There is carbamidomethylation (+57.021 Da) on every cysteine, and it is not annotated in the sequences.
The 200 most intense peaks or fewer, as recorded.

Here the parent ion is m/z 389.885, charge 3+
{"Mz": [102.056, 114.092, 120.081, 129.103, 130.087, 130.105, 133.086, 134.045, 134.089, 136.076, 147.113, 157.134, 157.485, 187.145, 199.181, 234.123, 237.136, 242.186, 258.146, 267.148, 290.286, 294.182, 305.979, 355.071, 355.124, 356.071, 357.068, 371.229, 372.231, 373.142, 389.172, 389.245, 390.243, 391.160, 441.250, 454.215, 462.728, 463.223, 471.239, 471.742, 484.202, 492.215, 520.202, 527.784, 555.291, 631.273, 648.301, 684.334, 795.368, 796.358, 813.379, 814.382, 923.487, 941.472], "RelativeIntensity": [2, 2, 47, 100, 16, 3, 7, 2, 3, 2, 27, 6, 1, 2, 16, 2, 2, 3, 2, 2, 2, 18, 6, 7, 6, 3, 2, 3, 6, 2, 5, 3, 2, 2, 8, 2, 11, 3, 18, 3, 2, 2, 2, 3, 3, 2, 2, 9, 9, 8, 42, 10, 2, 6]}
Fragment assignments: 147.11 is y1 | 294.18 is y2 | 441.25 is y3 | 555.29 is y4 | 684.33 is y5 | 813.38 is y6 | 941.47 is y7 | 471.24 is y7^2 | 527.78 is y8^2 | 129.10 is y1-H2O | 130.09 is y1-NH3 | 795.37 is y6-H2O | 796.36 is y6-NH3 | 462.73 is y7-NH3^2 | 199.18 is a2 | 242.19 is int. LK | 258.15 is int. KE | 371.23 is int. LKE | 391.16 is int. ENF | 520.20 is int. EENF | 102.06 is immonium E | 120.08 is immonium F | 130.11 is y1-H2O M+1 | 471.74 is y7^2 M+1 | 814.38 is y6 M+1
Leading candidate: LLKEENFFK
Estimated probability: 0.99
Mods: none | Elemental formula: C56H86N12O15 | Monoisotopic mass: 1166.6336 Da | Explained intensity: 81%

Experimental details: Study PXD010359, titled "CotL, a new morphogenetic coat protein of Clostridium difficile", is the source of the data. Sample origin: Clostridioides difficile 630. The sample: strain: 630; material: spores; extract: total spore proteins, urea 8 M. Proteins were cut into peptides with trypsin. How were the spectra acquired? On Q Exactive HF, using HCD.